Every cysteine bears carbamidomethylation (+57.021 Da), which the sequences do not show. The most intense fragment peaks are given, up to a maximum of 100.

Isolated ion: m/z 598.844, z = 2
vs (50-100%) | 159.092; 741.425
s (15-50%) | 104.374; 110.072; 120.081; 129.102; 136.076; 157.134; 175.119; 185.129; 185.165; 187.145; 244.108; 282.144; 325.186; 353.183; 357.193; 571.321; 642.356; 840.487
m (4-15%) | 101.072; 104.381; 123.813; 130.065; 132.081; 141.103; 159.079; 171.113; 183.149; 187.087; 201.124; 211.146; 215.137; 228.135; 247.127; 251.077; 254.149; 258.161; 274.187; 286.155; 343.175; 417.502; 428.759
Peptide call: IGWVVAPAEVR (firm, 99%)
Chemical formula: C56H89N15O14; Matched intensity: 36%; Bonds covered: 7 of 10; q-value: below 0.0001; Protein match: Aminotransferase, class I/II (L490_5092, A0ABR4RGY8); Protein positions: 251-261; Observed mass: 1195.673 Da; Residues the ladder does not order: I1-G2, P7-E9
Annotated peaks:
175.119 → y1
274.187 → y2
571.321 → y5
642.356 → y6
741.425 → y7
840.487 → y8
171.113 → b2
357.193 → b3
343.175 → internal GWV
159.092 → imm(W)

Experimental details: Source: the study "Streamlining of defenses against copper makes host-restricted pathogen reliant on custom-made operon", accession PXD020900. Sample origin: Bordetella bronchiseptica. Sample conditions: material: cells; medium: Stainer-Scholte medium. The digestion used trypsin. Acquisition instrument: Q Exactive.